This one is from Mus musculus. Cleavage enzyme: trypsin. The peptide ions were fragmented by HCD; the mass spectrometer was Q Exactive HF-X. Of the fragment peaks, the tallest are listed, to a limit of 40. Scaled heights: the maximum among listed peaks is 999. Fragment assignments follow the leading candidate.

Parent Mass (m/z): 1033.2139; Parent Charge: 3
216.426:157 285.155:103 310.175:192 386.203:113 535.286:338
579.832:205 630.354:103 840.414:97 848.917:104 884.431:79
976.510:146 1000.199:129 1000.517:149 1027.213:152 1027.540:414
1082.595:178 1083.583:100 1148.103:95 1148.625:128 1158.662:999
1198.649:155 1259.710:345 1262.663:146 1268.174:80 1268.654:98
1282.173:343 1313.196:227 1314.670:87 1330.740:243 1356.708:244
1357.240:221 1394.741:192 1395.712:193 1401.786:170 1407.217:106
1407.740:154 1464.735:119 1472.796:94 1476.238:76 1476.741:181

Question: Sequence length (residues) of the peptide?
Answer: It has 31 residues.

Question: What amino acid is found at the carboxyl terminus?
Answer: Lysine, symbol K.

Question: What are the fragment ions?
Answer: 310.175 -> y2 | 535.286 -> y4 | 1158.662 -> y10 | 579.832 -> y10++ | 1259.710 -> y11 | 630.354 -> y11++ | 1330.740 -> y12 | 1401.786 -> y13 | 1472.796 -> y14 | 1082.595 -> y22++ | 1148.103 -> y23++ | 1198.649 -> y24++ | 1262.663 -> y25++ | 1313.196 -> y26++ | 1356.708 -> y27++ | 1407.217 -> y28++ | 976.510 -> y29+++ | 285.155 -> b3 | 386.203 -> b4 | 848.917 -> b18++ | 884.431 -> b19++ | 1282.173 -> b27++ | 1394.741 -> b29++ | 1476.238 -> b30++ | 840.414 -> b18-NH3++ | 1027.213 -> prec-H2O+++ | 1027.540 -> prec-NH3+++ | 1476.741 -> b30++ M+1

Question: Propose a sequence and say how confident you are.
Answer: VANTSTQTMGPRPAAAAAAATPAVRTVPQYK
Confidence: firm
Could also be: nothing close